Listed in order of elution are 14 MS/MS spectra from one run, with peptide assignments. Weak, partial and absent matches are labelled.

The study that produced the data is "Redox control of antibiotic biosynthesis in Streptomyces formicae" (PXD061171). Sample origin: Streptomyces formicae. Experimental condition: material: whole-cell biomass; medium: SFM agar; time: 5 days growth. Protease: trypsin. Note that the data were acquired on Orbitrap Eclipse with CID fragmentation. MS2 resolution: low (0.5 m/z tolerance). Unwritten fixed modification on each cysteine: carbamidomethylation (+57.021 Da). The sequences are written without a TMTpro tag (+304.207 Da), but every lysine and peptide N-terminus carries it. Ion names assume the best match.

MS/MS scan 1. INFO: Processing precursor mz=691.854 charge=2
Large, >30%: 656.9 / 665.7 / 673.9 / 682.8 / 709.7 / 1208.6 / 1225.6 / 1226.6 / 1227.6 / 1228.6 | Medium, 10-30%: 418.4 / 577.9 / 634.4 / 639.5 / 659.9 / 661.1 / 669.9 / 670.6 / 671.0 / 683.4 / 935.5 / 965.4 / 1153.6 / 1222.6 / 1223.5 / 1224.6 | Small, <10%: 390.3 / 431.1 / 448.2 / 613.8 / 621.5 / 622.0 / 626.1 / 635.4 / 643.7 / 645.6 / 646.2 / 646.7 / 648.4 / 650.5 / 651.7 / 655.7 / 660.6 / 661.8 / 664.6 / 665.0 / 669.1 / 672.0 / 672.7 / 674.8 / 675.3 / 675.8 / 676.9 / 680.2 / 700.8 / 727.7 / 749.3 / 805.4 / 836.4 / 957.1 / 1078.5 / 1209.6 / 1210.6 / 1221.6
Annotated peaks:
y4: 448.2
y6 +SV: 634.4
y8 +GN: 805.4
y9 +C: 965.4
b1 +L: 418.4
b3 +CG: 635.4
b4 +N: 749.3
b5 +S: 836.4
b6 +V: 935.5
b9 +GTD: 1208.6
y4-NH3: 431.1
a1: 390.3
p-H2O 2+: 682.8
b9 iso1: 1209.6
Best candidate: LCGNSVGTDR
Confidence: 99%
Could also be: none in contention
Modified residues: only the fixed ones
Bond coverage: 7 of 9
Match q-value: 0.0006
From protein: Oligoribonuclease (orn, A0ABY3WUG0)
Position in protein: 101-110
Species: Streptomyces formicae
Precursor neutral mass: 1381.693 Da
Specificity: one end was not made by the enzyme

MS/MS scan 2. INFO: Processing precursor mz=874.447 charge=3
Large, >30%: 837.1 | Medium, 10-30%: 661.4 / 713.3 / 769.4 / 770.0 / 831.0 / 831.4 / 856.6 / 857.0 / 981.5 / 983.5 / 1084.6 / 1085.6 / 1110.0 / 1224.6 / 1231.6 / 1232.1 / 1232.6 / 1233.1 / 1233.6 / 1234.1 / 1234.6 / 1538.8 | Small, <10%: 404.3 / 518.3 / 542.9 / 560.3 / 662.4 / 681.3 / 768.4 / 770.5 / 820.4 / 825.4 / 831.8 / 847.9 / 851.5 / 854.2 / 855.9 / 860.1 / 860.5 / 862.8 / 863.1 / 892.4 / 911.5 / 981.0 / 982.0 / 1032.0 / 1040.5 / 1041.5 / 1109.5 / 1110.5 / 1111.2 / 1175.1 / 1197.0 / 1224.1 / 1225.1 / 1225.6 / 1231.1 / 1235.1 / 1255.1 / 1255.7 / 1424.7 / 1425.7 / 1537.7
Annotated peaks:
y8: 911.5
y9 +E: 1040.5
y11 +SQ: 1255.7
y14 +PGQ: 1537.7
y14 2+: 769.4
b1 +V: 404.3
b2 +N: 518.3
b3 +Y: 681.3
b4 +S: 768.4
b6 +TN: 983.5
b7 +T: 1084.6
b13 2+: 855.9
b20 3+: 831.0
b5-H2O: 851.5
y9 iso1: 1041.5
b7 iso1: 1085.6
Best candidate: VNYSTNTPGQSQEHTGTQVRI
Confidence: 90%
Could also be: none in contention
Modified residues: only the fixed ones
Bond coverage: 10 of 20
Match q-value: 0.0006
From protein: Alkaline phosphatase (KY5_4199c, A0A291QCJ4)
Position in protein: 411-431
Species: Streptomyces formicae
Precursor neutral mass: 2620.319 Da
Specificity: one end was not made by the enzyme

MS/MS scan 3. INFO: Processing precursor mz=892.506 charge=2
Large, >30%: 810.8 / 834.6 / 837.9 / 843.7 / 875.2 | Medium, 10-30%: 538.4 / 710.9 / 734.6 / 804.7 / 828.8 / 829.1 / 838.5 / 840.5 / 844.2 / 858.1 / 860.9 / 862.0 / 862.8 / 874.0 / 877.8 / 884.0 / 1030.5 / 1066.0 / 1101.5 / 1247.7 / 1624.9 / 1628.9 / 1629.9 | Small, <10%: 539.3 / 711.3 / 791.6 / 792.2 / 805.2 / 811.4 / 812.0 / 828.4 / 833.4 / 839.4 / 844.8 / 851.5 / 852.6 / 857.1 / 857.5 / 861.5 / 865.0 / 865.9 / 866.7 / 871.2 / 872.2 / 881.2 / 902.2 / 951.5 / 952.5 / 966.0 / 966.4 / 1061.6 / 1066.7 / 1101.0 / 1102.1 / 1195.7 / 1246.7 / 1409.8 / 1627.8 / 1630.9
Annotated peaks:
y2 +SK: 538.4
y5 +NAD: 838.5
y6 +I: 951.5
b5: 833.4
b9: 1246.7
y2 iso1: 539.3
y5 iso1: 839.4
Best candidate: ATINEINADSK
Confidence: 35%
Could also be: none in contention
Precursor neutral mass: 1782.997 Da

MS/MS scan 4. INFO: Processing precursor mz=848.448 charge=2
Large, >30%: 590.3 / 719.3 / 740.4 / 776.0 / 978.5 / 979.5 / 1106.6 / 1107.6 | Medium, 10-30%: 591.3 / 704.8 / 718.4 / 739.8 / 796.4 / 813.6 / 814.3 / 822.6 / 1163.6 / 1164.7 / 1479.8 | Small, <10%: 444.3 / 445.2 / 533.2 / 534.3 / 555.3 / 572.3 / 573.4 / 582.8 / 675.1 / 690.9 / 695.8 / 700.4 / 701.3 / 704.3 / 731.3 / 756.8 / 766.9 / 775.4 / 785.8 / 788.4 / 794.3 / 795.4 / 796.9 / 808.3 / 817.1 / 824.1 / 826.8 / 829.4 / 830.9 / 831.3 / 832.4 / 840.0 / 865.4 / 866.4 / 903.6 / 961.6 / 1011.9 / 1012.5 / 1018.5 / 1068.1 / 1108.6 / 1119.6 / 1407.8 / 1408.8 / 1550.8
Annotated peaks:
y5: 533.2
y6 +G: 590.3
y7 +Q: 718.4
y8 +I: 831.3
b5: 794.3
b6 +A: 865.4
b7 +I: 978.5
b8 +Q: 1106.6
b9 +G: 1163.6
b11 +PF: 1407.8
y6-H2O: 572.3
y7-H2O: 700.4
b6 iso1: 866.4
Best candidate: TATTDAIQGPFAAQ
Confidence: 90%
Could also be: none in contention
Modified residues: only the fixed ones
Bond coverage: 6 of 13
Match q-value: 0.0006
From protein: Branched-chain amino acid ABC transporter, amino acid-binding protein (KY5_1964, A0A291Q5U5)
Position in protein: 166-179
Species: Streptomyces formicae
Precursor neutral mass: 1694.881 Da
Specificity: one end was not made by the enzyme

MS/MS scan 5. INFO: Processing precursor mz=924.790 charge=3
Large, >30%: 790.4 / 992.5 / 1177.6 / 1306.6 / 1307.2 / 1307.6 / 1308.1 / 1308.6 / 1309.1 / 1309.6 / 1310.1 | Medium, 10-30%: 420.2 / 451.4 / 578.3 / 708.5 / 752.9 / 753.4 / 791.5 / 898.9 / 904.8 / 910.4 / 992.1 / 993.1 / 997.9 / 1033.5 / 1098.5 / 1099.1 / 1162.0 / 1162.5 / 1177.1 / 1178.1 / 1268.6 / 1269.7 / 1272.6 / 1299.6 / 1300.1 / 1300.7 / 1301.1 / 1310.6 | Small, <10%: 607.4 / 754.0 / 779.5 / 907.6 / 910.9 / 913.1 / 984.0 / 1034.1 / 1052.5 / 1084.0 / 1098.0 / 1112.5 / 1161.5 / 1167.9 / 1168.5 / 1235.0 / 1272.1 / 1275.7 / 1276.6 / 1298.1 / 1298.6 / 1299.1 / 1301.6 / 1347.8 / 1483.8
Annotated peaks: nothing assigned
Best candidate: unidentified
Precursor neutral mass: 2771.348 Da

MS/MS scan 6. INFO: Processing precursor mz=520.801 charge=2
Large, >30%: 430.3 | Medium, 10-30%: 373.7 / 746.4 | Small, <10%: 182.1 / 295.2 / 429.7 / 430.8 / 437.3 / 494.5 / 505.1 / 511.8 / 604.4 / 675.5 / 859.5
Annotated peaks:
y1 +Y: 182.1
y2 +L: 295.2
y4 +AA: 437.3
b3 +EGI: 604.4
b4 +A: 675.5
b5 +A: 746.4
b6 +L: 859.5
p-H2O 2+: 511.8
Best candidate: EGIAALY
Confidence: 99%
Could also be: none in contention
Modified residues: only the fixed ones
Bond coverage: 4 of 6
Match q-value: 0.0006
From protein: Glutathione hydrolase proenzyme (KY5_6696, A0A291QJS0)
Position in protein: 219-225
Species: Streptomyces formicae
Precursor neutral mass: 1039.587 Da
Specificity: one end was not made by the enzyme

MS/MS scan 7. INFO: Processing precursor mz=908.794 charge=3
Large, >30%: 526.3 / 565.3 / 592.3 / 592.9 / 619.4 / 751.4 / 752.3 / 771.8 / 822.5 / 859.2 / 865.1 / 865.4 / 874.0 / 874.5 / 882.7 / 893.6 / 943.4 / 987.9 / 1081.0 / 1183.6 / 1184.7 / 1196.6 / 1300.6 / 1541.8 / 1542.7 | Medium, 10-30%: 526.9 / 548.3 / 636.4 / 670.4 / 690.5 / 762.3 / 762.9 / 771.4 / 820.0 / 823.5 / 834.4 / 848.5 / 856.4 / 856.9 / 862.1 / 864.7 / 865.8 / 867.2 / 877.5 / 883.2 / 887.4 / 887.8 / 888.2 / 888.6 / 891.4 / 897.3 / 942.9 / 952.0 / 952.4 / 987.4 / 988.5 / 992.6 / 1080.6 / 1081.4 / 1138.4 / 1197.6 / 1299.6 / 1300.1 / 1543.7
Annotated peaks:
y2 +KN: 565.3
y3 +A: 636.4
y4 +D: 751.4
y5 +A: 822.5
y8 +PTY: 1183.6
y8 2+: 592.3
y13 2+: 867.2
b6: 992.6
b8 +GF: 1196.6
b11 +TDE: 1541.8
b11 2+: 771.8
b12 2+ +P: 820.0
b14 2+ +TY: 952.4
b15 2+ +A: 987.9
b17 2+ +DA: 1081.0
b11-H2O 2+: 762.3
y4 iso1: 752.3
y5 iso1: 823.5
y8 iso1: 1184.7
b8 iso1: 1197.6
Best candidate: VVESWSGFTDEPTYADAKN
Confidence: 90%
Could also be: none in contention
Modified residues: only the fixed ones
Bond coverage: 8 of 18
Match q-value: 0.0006
From protein: ATP synthase gamma chain (atpG, A0A291QG19)
Position in protein: 134-152
Species: Streptomyces formicae
Precursor neutral mass: 2723.360 Da
Specificity: one end was not made by the enzyme

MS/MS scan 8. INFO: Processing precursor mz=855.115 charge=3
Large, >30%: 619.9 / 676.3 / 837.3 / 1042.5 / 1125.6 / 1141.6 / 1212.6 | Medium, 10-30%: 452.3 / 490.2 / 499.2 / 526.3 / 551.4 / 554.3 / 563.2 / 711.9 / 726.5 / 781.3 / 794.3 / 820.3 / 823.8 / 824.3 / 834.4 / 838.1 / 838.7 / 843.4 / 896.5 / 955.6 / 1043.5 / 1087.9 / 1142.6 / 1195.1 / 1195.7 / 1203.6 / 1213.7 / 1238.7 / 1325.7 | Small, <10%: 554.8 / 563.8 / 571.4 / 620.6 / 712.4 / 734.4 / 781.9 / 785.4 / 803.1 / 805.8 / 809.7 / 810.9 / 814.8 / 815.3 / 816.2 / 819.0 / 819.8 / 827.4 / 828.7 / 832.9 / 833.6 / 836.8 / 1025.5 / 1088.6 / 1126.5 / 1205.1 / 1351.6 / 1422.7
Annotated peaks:
y4: 526.3
y6 +SI: 726.5
y8 +ND: 955.6
y9 +S: 1042.5
y10 +V: 1141.6
y10 2+: 571.4
y11 +A: 1212.6
y12 +L: 1325.7
y15 2+ +TQL: 834.4
b1 +F: 452.3
b2 +V: 551.4
b4 +N(+0.98)D: 781.3
b5 +D: 896.5
b7 +TQ: 1125.6
b8 +L: 1238.7
b8 2+: 619.9
b9 +L: 1351.6
b9 2+: 676.3
b10 +A: 1422.7
b10 2+: 711.9
b17 2+: 1087.9
b19 2+ +TL: 1195.1
y9-NH3: 1025.5
y9 iso1: 1043.5
b7 iso1: 1126.5
y10 iso1: 1142.6
y11 iso1: 1213.7
Best candidate: FVN(+0.98)DDTQLLAVSNDSIHTLR
Confidence: 95%
Could also be: none in contention
Modified residues: deamidation on N3
Bond coverage: 14 of 19
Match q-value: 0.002
Precursor neutral mass: 2562.323 Da

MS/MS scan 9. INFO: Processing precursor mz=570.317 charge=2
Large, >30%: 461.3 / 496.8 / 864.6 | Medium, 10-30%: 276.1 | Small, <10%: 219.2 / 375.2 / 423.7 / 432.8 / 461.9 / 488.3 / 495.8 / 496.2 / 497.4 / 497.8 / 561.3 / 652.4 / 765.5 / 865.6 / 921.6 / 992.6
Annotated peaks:
y2 +AE: 219.2
y3 +G: 276.1
y4 +V: 375.2
y5 +L: 488.3
b3 +FAE: 652.4
b4 +L: 765.5
b5 +V: 864.6
b6 +G: 921.6
b7 +A: 992.6
p-H2O 2+: 561.3
b5 iso1: 865.6
Best candidate: FAELVGAE
Confidence: 99%
Could also be: none in contention
Modified residues: only the fixed ones
Bond coverage: 5 of 7
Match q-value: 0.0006
From protein: Probable subtilase-type protease inhibitor (sti, A0A291Q0S2)
Position in protein: 90-97
Species: Streptomyces formicae
Precursor neutral mass: 1138.619 Da
Specificity: one end was not made by the enzyme

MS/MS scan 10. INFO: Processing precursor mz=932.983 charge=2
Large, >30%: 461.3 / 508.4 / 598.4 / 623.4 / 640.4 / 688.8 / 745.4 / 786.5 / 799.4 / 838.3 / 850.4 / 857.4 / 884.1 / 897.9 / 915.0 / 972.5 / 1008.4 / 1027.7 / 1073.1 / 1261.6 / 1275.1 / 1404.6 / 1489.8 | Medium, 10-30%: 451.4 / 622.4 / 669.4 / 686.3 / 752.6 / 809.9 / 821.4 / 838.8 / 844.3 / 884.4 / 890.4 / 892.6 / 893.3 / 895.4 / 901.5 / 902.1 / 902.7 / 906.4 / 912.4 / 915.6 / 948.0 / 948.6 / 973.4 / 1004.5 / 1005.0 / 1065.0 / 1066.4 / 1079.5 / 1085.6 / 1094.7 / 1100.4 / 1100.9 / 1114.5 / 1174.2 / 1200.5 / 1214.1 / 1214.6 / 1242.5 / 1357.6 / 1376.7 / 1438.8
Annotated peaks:
y8: 838.3
y10 +EV: 1066.4
y13 +PQI: 1404.6
b2 +GV: 461.3
b4 +PQ: 686.3
b5 +I: 799.4
b7 +EV: 1027.7
b8 +S: 1114.5
b9 +F: 1261.6
b10 +D: 1376.7
b11 +I: 1489.8
b4-NH3: 669.4
Best candidate: GVPQIEVSFDIDANG
Confidence: 99%
Could also be: none in contention
Modified residues: only the fixed ones
Bond coverage: 8 of 14
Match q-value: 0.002
From protein: Chaperone protein DnaK (dnaK, A0ABY3WRG9)
Position in protein: 444-458
Species: Streptomyces formicae
Precursor neutral mass: 1863.951 Da
Specificity: one end was not made by the enzyme

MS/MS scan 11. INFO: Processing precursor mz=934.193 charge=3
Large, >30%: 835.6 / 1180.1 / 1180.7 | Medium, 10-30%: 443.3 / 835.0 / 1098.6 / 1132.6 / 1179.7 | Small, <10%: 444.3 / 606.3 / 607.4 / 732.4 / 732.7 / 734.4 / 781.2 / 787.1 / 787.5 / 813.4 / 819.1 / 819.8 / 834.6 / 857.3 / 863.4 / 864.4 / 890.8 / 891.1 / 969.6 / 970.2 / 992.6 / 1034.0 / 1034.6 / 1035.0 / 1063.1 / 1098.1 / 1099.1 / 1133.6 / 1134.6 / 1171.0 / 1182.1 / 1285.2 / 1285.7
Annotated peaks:
y4: 443.3
y5 +Y: 606.3
y11: 1132.6
b9 2+: 835.0
b15 2+: 1098.6
b16 2+ +Y: 1180.1
b18 2+ +PI: 1285.2
y4 iso1: 444.3
y5 iso1: 607.4
y11 iso1: 1133.6
Best candidate: DLALELNYKPTAEGAYPITL
Confidence: 90%
Could also be: none in contention
Modified residues: only the fixed ones
Bond coverage: 4 of 19
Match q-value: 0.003
From protein: Phosphate-binding protein (KY5_3809, A0A291QBG6)
Position in protein: 296-315
Species: Streptomyces formicae
Precursor neutral mass: 2799.557 Da
Specificity: one end was not made by the enzyme

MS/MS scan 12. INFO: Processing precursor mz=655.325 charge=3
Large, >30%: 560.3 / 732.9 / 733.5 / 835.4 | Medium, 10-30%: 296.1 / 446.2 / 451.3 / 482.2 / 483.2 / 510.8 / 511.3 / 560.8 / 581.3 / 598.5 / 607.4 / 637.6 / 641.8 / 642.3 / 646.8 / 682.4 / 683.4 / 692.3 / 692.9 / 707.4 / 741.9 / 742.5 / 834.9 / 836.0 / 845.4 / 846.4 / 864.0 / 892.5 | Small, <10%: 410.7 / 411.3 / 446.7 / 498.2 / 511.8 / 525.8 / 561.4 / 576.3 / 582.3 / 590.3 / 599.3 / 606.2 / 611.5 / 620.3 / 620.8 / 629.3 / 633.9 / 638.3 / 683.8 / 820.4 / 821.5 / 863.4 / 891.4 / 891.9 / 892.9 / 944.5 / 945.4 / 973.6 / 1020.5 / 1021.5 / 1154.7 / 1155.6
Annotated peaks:
y3 +GGY: 296.1
y4 +W: 482.2
y5 +V: 581.3
y6 +T: 682.4
y7 +Y: 845.4
y8 +V: 944.5
b4: 707.4
b5 +L: 820.4
b6 +A: 891.4
b7 +E: 1020.5
b7 2+: 510.8
b8 2+ +V: 560.3
b9 2+ +Y: 641.8
b10 2+ +T: 692.3
b11 2+ +V: 741.9
b12 2+ +W: 835.4
b14 2+ +GG: 891.9
y11-H2O 2+: 620.3
b11-H2O 2+: 732.9
y7 iso1: 846.4
b7 iso1: 1021.5
Best candidate: TDADLAEVYTVWGGY
Confidence: 90%
Could also be: none in contention
Modified residues: only the fixed ones
Bond coverage: 10 of 14
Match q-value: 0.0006
Precursor neutral mass: 1962.953 Da
Specificity: one end was not made by the enzyme

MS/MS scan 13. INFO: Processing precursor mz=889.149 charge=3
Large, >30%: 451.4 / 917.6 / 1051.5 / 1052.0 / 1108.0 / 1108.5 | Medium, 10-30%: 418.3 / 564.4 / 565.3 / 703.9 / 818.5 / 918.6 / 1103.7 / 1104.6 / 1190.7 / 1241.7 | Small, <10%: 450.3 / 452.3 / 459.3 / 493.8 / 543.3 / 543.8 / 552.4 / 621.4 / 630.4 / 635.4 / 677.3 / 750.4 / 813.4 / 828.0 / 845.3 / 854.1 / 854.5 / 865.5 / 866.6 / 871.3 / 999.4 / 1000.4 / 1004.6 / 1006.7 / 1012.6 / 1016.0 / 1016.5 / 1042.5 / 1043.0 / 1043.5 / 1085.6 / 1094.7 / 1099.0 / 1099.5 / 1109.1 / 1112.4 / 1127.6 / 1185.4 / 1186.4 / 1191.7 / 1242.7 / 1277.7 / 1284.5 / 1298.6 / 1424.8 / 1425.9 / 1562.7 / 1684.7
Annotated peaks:
y1 +K: 451.4
y2 +I: 564.4
y3 +A: 635.4
y4 +D: 750.4
y5 +D: 865.5
y6 +F: 1012.6
y7 +D: 1127.6
y8 +N: 1241.7
y8 2+: 621.4
y11 +SSF: 1562.7
b1 +I: 418.3
b5: 818.5
b6 +V: 917.6
b7 +S: 1004.6
b8 +V: 1103.7
b9 +S: 1190.7
b10 +S: 1277.7
b11 +F: 1424.8
b16 2+: 1016.0
b17 2+ +A: 1052.0
b18 2+ +I: 1108.5
b10-H2O 2+: 630.4
b11-H2O 2+: 703.9
b18-H2O 2+: 1099.0
y1 iso1: 452.3
y5 iso1: 866.6
b6 iso1: 918.6
b8 iso1: 1104.6
b9 iso1: 1191.7
y8 iso1: 1242.7
b11 iso1: 1425.9
Best candidate: IFGPVVSVSSFNDFDDAIK
Confidence: 99%
Could also be: none in contention
Modified residues: only the fixed ones
Bond coverage: 15 of 18
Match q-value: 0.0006
From protein: Aldehyde dehydrogenase (KY5_0560, A0A291Q245)
Position in protein: 404-422
Species: Streptomyces formicae
Precursor neutral mass: 2664.425 Da
Specificity: one end was not made by the enzyme

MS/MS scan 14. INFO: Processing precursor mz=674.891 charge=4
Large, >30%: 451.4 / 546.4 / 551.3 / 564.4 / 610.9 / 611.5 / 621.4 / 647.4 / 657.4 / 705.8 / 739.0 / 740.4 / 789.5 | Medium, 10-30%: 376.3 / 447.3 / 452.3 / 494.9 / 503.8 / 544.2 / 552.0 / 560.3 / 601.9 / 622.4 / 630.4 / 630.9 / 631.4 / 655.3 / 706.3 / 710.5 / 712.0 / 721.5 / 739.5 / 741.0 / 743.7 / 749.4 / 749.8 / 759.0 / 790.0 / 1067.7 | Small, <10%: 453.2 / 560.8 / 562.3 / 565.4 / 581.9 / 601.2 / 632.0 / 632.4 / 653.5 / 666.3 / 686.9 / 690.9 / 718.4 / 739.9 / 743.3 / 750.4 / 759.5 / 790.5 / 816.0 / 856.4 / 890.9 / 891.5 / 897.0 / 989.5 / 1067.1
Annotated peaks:
y1 +K: 451.4
y2 +L: 564.4
y3 +G: 621.4
y8 2+: 581.9
y11 2+ +GTV: 710.5
y12 2+ +G: 739.0
y13 2+ +T: 789.5
b4: 721.5
b12 2+: 718.4
b19 2+: 1067.1
y2-H2O: 546.4
b10-H2O 2+: 630.4
b13-H2O 2+: 759.0
y1 iso1: 452.3
y2 iso1: 565.4
y3 iso1: 622.4
Best candidate: MLGDIATLTGGTVIAEEVGLK
Confidence: 90%
Could also be: none in contention
Modified residues: only the fixed ones
Bond coverage: 9 of 20
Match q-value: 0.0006
From protein: Chaperonin GroEL (groEL, A0A291QDT9)
Position in protein: 288-308
Species: Streptomyces formicae
Precursor neutral mass: 2695.535 Da
Specificity: one end was not made by the enzyme